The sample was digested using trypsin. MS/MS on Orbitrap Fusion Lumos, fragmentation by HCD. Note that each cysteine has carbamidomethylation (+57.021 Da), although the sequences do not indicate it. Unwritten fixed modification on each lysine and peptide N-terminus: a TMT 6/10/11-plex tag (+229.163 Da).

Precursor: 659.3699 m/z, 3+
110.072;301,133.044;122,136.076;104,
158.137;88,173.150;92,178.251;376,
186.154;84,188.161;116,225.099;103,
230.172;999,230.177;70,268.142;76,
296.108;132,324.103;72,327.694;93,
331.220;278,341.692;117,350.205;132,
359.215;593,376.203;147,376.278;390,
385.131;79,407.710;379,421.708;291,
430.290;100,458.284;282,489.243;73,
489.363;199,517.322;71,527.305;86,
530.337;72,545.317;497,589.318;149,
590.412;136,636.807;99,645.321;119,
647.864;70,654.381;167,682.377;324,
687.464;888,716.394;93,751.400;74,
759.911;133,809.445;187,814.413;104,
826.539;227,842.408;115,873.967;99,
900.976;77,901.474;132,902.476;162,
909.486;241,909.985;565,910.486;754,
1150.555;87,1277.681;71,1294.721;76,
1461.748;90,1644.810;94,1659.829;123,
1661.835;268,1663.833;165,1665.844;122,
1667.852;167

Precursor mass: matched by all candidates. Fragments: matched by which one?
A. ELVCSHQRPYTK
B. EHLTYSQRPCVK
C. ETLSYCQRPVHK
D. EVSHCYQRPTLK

EVSHCYQRPTLK, option D. b and y ions that find a matching peak: 3 for A, 3 for B, 3 for C and 17 for D.

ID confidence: 99%
Fragment assignments:
immonium H	110.072
immonium C(cam)	133.044
immonium Y	136.076
int SH	225.099
intact tag	230.172
int CY-CO	296.108
int CY	324.103
a1	331.220
b4++	341.692
b1	359.215
y1	376.278
int SHC	385.131
b5++	421.708
a2	430.290
b2	458.284
y2	489.363
a3	517.322
b3-H2O	527.305
b3	545.317
y3	590.412
b8-NH3++	636.807
b8++	645.321
y8++	647.864
a4	654.381
b4	682.377
y4	687.464
y9++	716.394
y10-NH3++	751.400
y10++	759.911
y11++	809.445
a5	814.413
y5-NH3	826.539
b5	842.408
y8	1294.721